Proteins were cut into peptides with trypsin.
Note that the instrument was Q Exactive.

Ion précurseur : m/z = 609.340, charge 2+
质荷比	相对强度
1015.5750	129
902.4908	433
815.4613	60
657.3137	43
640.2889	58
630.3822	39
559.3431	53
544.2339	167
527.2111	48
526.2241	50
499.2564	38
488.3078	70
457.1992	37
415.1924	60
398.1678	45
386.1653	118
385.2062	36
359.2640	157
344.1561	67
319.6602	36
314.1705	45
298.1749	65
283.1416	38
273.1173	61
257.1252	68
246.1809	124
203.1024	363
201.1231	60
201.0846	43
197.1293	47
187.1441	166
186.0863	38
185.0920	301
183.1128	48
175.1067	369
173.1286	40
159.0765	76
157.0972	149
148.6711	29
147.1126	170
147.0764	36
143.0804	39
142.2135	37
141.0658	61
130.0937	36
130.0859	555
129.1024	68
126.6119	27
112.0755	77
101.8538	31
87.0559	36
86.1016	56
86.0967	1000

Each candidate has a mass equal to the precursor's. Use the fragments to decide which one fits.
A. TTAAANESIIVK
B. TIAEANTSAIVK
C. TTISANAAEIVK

TTISANAAEIVK, choice C.

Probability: 99%
Ions assigned:
147.11 → y1
246.18 → y2
359.26 → y3
488.31 → y4
559.34 → y5
630.38 → y6
815.46 → y8
902.49 → y9
1015.58 → y10
203.10 → b2
129.10 → y1-H2O
130.09 → y1-NH3
185.09 → b2-H2O
298.17 → b3-H2O
385.21 → b4-H2O
175.11 → a2
141.07 → internal SA-H2O
143.08 → internal AA
159.08 → internal SA
173.13 → internal IS-CO
183.11 → internal IS-H2O
186.09 → internal AN
201.08 → internal AE
201.12 → internal IS
257.13 → internal ANA
273.12 → internal SAN
314.17 → internal AEI
344.16 → internal SANA
386.17 → internal NAAE
86.10 → imm L/I
87.06 → imm N